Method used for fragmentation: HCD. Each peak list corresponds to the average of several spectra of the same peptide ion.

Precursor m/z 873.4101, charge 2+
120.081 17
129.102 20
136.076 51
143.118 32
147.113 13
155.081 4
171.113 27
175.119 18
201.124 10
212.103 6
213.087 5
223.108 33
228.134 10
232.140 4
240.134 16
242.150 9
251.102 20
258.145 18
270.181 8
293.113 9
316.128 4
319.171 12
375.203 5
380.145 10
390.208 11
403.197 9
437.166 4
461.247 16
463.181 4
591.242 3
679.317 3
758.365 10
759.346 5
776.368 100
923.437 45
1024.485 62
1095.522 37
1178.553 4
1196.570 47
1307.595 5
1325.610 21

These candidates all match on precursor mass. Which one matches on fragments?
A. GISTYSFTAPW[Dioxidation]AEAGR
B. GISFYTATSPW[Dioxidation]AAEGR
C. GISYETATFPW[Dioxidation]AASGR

Answer C: GISYETATFPW[Dioxidation]AASGR. Compare the matched b and y ions: 4 for A, 5 for B and 14 for C.

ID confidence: 99%
Ions assigned:
immonium F: 120.081
immonium Y: 136.076
a2: 143.118
b2: 171.113
y1: 175.119
internal IS: 201.124
internal SY-CO: 223.108
y2: 232.140
b3-H2O: 240.134
internal SY: 251.102
b3: 258.145
internal YE: 293.113
internal PW[Dioxidation]: 316.128
y3: 319.171
internal SYE: 380.145
y4: 390.208
b4-H2O: 403.197
y5: 461.247
y6: 679.317
y7-H2O: 758.365
y7-NH3: 759.346
y7: 776.368
y8: 923.437
y9: 1024.485
y10: 1095.522
y11-H2O: 1178.553
y11: 1196.570
y12-H2O: 1307.595
y12: 1325.610